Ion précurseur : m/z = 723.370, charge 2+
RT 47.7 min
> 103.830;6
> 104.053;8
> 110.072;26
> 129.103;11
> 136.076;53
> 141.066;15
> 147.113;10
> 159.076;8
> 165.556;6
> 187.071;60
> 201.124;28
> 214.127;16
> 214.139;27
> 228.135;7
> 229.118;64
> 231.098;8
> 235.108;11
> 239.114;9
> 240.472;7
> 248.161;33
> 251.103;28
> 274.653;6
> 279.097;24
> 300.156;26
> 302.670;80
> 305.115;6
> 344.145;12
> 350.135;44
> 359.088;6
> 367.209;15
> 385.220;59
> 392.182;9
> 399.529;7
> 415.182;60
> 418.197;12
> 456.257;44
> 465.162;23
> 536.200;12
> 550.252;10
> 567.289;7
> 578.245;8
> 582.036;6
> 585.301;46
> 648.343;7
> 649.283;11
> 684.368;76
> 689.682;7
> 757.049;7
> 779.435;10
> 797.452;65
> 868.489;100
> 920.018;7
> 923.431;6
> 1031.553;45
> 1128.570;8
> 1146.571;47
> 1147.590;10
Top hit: ADIDYALVEAHTK (very strong, 99%)
Mods: none; Chemical formula: C64H100N16O22; Calculated monoisotopic mass: 1444.7198 Da; Cleavages seen: 11 of 12; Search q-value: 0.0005; Measured neutral mass: 1444.725 Da
Fragment ions: y8+ (868.489) | y6+ (684.368) | y7+ (797.452) | internal DI (229.118) | b4+ (415.182) | b2+ (187.071) | y3+ (385.220) | imm(Y) (136.076) | y10+ (1146.571) | y5+ (585.301) | y9+ (1031.553) | y4+ (456.257) | internal DYA (350.135) | y2+ (248.161) | internal DY-CO (251.103) | internal DI-CO (201.124) | b3+ (300.156) | imm(H) (110.072) | internal DY (279.097) | y3-H2O+ (367.209) | internal DID (344.145) | internal YA (235.108) | b6+ (649.283) | y1-H2O+ (129.103) | y1+ (147.113) | a5+ (550.252) | y7-H2O+ (779.435) | internal HT (239.114) | internal IDY (392.182) | y10-H2O+ (1128.570) | b5+ (578.245) | a2+ (159.076) | y5-H2O+ (567.289)

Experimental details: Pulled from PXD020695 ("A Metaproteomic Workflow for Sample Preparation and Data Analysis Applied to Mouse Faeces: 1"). Sample conditions: organism: mouse gut metagenome; material: faeces. Enzymatic digestion was performed using trypsin. The spectra come from Q Exactive HF, and fragmentation was by HCD.